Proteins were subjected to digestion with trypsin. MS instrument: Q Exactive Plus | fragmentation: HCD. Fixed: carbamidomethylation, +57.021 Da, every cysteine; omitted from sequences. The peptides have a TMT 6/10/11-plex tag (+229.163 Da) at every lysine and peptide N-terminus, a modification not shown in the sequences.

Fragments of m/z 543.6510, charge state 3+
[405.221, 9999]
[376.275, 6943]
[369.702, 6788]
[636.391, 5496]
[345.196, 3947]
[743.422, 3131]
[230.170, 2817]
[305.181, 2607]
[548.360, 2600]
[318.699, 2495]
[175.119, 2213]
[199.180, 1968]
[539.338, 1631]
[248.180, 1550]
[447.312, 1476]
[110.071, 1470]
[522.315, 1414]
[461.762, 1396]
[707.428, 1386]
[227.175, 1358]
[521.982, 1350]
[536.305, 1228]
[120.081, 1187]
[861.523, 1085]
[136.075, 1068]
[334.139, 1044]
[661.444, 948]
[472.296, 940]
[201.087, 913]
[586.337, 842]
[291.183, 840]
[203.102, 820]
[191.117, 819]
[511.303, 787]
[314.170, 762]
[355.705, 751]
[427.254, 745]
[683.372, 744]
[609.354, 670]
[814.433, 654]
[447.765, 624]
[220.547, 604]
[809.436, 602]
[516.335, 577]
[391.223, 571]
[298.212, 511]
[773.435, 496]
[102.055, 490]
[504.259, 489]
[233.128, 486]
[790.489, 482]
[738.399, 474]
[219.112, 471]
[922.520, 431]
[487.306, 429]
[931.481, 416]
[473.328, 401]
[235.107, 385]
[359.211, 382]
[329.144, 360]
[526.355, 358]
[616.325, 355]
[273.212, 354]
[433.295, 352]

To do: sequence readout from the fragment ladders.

The precursor ion (m/z 543.6510, charge 3+) has a neutral mass of 1627.931 Da.

With water plus a proton (19.018) as the starting point, the y ladder from the C-terminus reads:
y1 376.275: +357.257 = K(+229.16)
y2 539.338: +163.063 = Y
y3 636.391: +97.053 = P
y4 707.428: +71.037 = A
Remainder from the last y ion to MH+: 921.51 = a gap that this step does not resolve

b ions: N-terminus first, starting mass one proton (1.007):
b1 359.211: +358.204 = E with the terminal +229.16
b2 472.296: +113.085 = L/I
b3 609.354: +137.058 = H
b4 738.399: +129.045 = E
b5 809.436: +71.037 = A
b6 922.520: +113.084 = L/I

The matching sequence is EIHEALAPYK, which has a calculated mass of 1627.934 Da. The steps do not tell L from I, so the letters chosen there are not shown by the ladders.

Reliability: 99%
Annotated peaks: b5(2+) (405.22) | y1 (376.28) | b4(2+) (369.70) | y3 (636.39) | intact tag (230.17) | b3(2+) (305.18) | y3(2+) (318.70) | y2 (539.34) | imm(H) (110.07) | y2-NH3 (522.32) | b6(2+) (461.76) | y4 (707.43) | imm(Y) (136.08) | b2 (472.30) | int(EA) (201.09) | int(EAL) (314.17) | b3 (609.35) | b5 (809.44) | imm(E) (102.06) | b4 (738.40) | b6 (922.52) | b1 (359.21)